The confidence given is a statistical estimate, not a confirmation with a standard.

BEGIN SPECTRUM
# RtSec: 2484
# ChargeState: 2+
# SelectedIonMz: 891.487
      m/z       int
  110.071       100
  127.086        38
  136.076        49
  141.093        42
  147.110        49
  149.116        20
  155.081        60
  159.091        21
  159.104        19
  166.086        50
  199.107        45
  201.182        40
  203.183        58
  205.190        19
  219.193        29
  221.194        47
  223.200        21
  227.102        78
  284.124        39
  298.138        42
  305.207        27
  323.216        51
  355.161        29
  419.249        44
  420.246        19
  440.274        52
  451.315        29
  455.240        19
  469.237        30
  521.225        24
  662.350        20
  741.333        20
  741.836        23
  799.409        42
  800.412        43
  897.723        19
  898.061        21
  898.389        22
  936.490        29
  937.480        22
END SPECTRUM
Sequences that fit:
1) IYDEILVNAADNK[+304.2054], 0.35
Peak labels: 136.076 [imm Y], 451.315 [y1], 521.225 [b4], 936.490 [y6]

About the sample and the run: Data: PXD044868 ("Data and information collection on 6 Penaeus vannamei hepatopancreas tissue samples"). Source species: Penaeus vannamei. Experimental condition: material: hepatopancreas; treatment: white spot syndrome virus infection; time: 12 h post infection. The proteins underwent trypsin digestion. The instrument was Q Exactive HF.